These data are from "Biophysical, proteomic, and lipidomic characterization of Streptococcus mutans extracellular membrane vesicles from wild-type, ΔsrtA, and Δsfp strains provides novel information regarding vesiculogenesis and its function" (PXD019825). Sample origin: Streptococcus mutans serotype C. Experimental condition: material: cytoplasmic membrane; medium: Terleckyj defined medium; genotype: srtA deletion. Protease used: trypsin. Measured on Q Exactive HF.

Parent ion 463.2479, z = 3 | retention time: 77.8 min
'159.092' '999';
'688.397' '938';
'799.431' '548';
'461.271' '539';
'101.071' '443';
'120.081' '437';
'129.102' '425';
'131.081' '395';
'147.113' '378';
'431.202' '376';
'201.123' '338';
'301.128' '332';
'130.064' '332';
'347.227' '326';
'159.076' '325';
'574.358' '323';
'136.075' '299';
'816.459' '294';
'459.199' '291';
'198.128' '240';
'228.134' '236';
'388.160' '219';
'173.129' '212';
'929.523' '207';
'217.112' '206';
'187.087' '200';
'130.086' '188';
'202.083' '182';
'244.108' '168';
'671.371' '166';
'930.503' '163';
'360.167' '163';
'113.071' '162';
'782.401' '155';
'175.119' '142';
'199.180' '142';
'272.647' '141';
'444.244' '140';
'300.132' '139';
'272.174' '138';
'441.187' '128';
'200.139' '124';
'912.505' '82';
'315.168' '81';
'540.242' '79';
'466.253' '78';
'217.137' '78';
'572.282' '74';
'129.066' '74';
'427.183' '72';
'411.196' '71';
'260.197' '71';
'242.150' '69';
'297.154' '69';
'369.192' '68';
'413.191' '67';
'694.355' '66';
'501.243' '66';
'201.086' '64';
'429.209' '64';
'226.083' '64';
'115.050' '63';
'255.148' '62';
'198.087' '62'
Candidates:
1. ASGGWLQNLNSLK, 99%
PTMs: none
Formula: C61H98N18O19
Calculated monoisotopic mass: 1386.7256 Da
Precursor error: -2.7 ppm
Bond coverage: 9 of 12
Source protein: Formate acetyltransferase (pfl, Q59934)
Position in protein: 651-663
Stretches of unproven order: A1-S2, G3-W5
Explained peaks:
'159.092' '999' immonium W;
'688.397' '938' y_6;
'799.431' '548' y_7-NH3;
'461.271' '539' y_4;
'101.071' '443' immonium Q;
'120.081' '437' ?;
'129.102' '425' y_1-H2O;
'131.081' '395' a_2;
'147.113' '378' y_1;
'431.202' '376' a_5;
'201.123' '338' internal-SL;
'301.128' '332' internal-GGW;
'130.064' '332' ?;
'347.227' '326' y_3;
'159.076' '325' b_2;
'574.358' '323' y_5;
'136.075' '299' ?;
'816.459' '294' y_7;
'459.199' '291' b_5;
'198.128' '240' ?;
'228.134' '236' internal-NL;
'388.160' '219' internal-SGGW;
'173.129' '212' internal-SL-CO;
'929.523' '207' ?;
'217.112' '206' ?;
'187.087' '200' ?;
'130.086' '188' y_1-NH3;
'202.083' '182' internal-NS;
'244.108' '168' internal-GW;
'671.371' '166' y_6-NH3;
'930.503' '163' ?;
'360.167' '163' ?;
'113.071' '162' ?;
'782.401' '155' ?;
'175.119' '142' ?;
'199.180' '142' ?;
'272.647' '141' ?;
'444.244' '140' y_4-NH3;
'300.132' '139' ?;
'272.174' '138' ?;
'441.187' '128' b_5-H2O;
'200.139' '124' internal-NL-CO;
'912.505' '82' ?;
'315.168' '81' internal-LNS;
'540.242' '79' ?;
'466.253' '78' ?;
'217.137' '78' ?;
'572.282' '74' b_6;
'129.066' '74' ?;
'427.183' '72' ?;
'411.196' '71' ?;
'260.197' '71' y_2;
'242.150' '69' internal-LQ;
'297.154' '69' internal-LNS-H2O;
'369.192' '68' ?;
'413.191' '67' ?;
'694.355' '66' ?;
'501.243' '66' ?;
'201.086' '64' ?;
'429.209' '64' internal-NLNS;
'226.083' '64' ?;
'115.050' '63' internal-GG;
'255.148' '62' ?;
'198.087' '62' b_3-H2O